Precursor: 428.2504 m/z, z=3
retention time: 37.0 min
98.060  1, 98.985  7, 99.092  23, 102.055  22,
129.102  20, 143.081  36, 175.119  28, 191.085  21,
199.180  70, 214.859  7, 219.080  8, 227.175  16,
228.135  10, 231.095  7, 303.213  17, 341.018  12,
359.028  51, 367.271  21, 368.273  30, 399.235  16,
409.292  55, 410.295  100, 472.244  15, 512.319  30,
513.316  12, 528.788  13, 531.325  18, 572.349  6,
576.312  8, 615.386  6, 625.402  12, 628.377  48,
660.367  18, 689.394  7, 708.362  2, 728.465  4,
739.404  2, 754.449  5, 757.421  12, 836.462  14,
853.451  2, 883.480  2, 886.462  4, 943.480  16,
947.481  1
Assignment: LILGEEPVEKR
Est. probability: 99%
PTMs: none
Chemical formula: C57H99N15O18
Mass error: +0.1 ppm
Cleavages seen: 8 of 10
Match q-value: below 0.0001
Stretches of unproven order: V8-E9
Fragment matches:
102.06,immonium E
175.12,y1
199.18,a2
227.18,b2
303.21,y2
472.24,y8++
513.32,y4-H2O
528.79,y9++
531.33,y4
628.38,y5
739.40,y6-H2O
757.42,y6
886.46,y7
943.48,y8

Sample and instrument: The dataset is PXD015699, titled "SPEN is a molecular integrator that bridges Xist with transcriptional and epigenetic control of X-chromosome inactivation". Biological source: Mus musculus. Protease: trypsin. The spectra come from Q Exactive HF-X, and fragmentation was by HCD.